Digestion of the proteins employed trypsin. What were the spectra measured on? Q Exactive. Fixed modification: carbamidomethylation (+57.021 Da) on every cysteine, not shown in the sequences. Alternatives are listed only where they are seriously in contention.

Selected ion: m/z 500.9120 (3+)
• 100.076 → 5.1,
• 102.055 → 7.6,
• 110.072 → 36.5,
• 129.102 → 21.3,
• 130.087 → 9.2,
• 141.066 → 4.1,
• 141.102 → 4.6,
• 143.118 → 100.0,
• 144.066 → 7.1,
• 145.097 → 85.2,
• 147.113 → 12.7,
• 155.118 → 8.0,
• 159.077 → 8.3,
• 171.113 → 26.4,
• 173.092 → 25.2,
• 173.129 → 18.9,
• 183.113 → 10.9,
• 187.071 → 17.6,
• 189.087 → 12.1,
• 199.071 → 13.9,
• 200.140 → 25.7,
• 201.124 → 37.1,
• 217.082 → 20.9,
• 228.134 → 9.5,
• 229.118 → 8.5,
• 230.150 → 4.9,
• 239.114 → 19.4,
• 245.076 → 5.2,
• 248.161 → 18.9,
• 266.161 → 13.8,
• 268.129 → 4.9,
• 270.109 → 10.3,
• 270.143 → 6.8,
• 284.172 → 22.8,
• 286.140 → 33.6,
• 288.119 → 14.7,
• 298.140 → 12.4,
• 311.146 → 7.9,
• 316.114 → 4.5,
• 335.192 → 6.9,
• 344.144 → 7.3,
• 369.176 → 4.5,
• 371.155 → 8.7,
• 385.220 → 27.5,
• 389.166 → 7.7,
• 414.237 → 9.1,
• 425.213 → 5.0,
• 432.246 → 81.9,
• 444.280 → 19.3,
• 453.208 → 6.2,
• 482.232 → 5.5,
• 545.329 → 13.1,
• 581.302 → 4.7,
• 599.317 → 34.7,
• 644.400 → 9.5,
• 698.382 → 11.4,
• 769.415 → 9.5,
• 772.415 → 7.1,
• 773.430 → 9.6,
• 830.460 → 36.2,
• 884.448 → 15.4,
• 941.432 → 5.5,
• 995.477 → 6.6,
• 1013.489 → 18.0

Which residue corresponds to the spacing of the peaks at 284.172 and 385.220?
Observed 101.048, residue mass 101.048, matched to threonine (T).

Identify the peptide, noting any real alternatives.
- TADTVEDAVVDTHK | 0.99

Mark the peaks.
147.113 y1, 284.172 y2, 385.220 y3, 599.317 y5, 698.382 y6, 769.415 y7, 884.448 y8, 1013.489 y9, 173.092 b2, 288.119 b3, 389.166 b4, 129.102 y1-H2O, 130.087 y1-NH3, 266.161 y2-H2O, 482.232 y4-H2O, 581.302 y5-H2O, 995.477 y9-H2O, 270.109 b3-H2O, 371.155 b4-H2O, 145.097 a2, 286.140 int(DAV), 316.114 int(EDA), 344.144 int(VED), 453.208 int(VDTH), 102.055 imm E, 110.072 imm H
Likely also present: AVGEVLPSTK/2 at m/z 500.79, with 171.113 b2, 228.134 b3, 248.161 y2, 335.192 y3, 432.246 y4, 545.329 y5, 644.400 y6, 830.460 y8